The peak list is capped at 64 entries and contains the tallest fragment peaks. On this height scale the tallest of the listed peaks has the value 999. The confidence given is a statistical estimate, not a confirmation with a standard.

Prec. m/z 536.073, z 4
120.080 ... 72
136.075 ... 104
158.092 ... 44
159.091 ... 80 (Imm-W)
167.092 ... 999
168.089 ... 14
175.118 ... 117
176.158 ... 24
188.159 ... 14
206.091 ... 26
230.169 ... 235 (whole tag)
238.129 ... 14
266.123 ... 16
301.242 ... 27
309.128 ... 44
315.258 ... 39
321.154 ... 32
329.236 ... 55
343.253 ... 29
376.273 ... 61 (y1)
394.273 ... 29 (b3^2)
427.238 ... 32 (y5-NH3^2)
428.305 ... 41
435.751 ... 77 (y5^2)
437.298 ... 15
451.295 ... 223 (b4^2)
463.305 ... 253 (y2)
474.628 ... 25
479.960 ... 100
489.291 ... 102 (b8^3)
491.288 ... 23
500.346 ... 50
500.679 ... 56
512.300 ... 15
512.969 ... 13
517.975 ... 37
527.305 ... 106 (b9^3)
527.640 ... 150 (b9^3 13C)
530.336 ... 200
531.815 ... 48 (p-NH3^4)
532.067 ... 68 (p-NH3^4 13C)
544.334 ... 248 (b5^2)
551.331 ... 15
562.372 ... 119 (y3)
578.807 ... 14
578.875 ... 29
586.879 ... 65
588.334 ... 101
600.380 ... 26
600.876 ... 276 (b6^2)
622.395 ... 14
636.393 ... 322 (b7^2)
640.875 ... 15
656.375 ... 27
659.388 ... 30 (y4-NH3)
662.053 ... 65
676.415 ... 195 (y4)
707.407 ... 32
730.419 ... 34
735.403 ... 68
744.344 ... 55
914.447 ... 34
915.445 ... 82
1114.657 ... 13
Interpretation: (tmt)-TK(tmt)VNWLAH(cam)NVSK(tmt) (0.90)
Elemental formula: C89[13C]12H164N23[15N]3O24 | Monoisotopic mass: 2140.2725 Da | Bond coverage: 9 of 11 | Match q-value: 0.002 | Observed mass: 2140.263 Da

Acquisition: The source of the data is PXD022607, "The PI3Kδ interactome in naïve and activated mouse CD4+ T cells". Material from Mus musculus was analysed. Sample conditions: material: CD4+ T cell blasts; extract: streptavidin affinity purification; mixed: p110δ-AviTag vs control pull-down, unstimulated vs TCR-stimulated. Proteins were digested with trypsin. Instrument and fragmentation method: Q Exactive Plus, HCD.